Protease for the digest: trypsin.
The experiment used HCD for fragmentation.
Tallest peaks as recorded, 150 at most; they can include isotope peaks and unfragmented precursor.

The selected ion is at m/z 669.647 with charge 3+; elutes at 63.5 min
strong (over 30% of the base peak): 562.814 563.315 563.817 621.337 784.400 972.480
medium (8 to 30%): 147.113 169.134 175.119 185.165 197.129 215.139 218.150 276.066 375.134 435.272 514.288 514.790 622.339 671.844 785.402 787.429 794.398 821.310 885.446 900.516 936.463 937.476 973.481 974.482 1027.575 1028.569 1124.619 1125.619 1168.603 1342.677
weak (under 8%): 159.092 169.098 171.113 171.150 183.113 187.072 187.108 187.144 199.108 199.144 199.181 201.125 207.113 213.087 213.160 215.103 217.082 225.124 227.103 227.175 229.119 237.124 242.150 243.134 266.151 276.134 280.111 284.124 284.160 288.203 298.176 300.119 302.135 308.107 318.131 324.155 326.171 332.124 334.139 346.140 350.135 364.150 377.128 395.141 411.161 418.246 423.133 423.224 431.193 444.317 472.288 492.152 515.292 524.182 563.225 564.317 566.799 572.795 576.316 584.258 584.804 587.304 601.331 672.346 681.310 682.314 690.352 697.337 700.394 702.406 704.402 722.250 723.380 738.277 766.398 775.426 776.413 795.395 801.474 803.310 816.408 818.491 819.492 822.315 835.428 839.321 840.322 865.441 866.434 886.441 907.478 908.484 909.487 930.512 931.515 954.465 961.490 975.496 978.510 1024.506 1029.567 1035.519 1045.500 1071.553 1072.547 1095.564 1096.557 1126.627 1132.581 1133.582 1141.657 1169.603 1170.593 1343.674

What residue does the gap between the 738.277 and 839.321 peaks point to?
The gap amounts to 101.044; the matching residue is threonine (T) at residue mass 101.048.

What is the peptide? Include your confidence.
VDC[+57.0215]FSETPVSTYGEFLR 99%

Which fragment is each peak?
y1 at 175.119 | y2 at 288.203 | y3 at 435.272 | y5 at 621.337 | y6 at 784.400 | y7 at 885.446 | y8 at 972.480 | y9 at 1071.553 | y10 at 1168.603 | y10++ at 584.804 | b2 at 215.103 | b3 at 375.134 | b6 at 738.277 | b7 at 839.321 | y3-NH3 at 418.246 | y8-H2O at 954.465 | b7-H2O at 821.310 | a2 at 187.108 | int(PVS-H2O) at 266.151 | int(PVS) at 284.160 | int(TPV) at 298.176 | int(SET-H2O) at 300.119 | int(SET) at 318.131 | int(YGE-H2O) at 332.124 | int(GEF) at 334.139 | int(FSE-H2O) at 346.140 | int(YGE) at 350.135 | int(FSE) at 364.150 | int(C[+57.0215]FS-H2O) at 377.128 | int(C[+57.0215]FS) at 395.141 | int(DC[+57.0215]F) at 423.133 | int(C[+57.0215]FSE) at 524.182 | y5 isotope at 622.339 | y6 isotope at 785.402 | b7-H2O isotope at 822.315 | b7 isotope at 840.322 | y8 isotope at 973.481 | y8 2nd isotope at 974.482 | y10 isotope at 1169.603

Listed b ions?
b2, b3, b6 and b7.

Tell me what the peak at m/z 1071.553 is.
m/z 1071.553 is assigned as y9, that is, the last 9 residues (VSTYGEFLR), charge 1+.